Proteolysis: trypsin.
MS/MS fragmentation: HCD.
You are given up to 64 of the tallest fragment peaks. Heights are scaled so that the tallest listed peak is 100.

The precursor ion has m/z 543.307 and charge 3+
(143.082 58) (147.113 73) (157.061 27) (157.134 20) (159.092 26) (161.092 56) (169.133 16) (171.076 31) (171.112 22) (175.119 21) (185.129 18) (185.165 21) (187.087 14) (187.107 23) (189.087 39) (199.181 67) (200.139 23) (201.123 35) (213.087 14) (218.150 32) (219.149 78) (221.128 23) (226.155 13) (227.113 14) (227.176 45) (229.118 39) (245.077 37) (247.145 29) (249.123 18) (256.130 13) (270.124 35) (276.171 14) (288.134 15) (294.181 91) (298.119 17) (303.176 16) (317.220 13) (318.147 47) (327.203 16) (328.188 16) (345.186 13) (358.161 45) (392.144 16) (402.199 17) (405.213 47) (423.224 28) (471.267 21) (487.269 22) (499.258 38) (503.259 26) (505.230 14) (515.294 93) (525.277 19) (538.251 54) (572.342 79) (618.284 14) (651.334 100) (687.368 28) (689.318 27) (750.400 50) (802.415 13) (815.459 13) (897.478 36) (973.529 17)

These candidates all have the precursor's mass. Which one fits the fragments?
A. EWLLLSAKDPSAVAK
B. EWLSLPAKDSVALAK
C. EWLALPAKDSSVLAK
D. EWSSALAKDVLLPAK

A: EWLLLSAKDPSAVAK.

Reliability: confident, 99%
Annotation:
147.113	y1
159.092	immonium W
200.139	y2-H2O
201.123	y2-NH3
218.150	y2
288.134	a2
298.119	b2-H2O
317.220	y3
487.269	y10(2+)
572.342	y6
687.368	y7
815.459	y8
973.529	y10
Likely co-fragmented peptide: STFVLDEFK/2 at m/z 543.28, with b2 189.087, y2 294.181, y3 423.224, y4 538.251, y5 651.334, y6 750.400, y7 897.478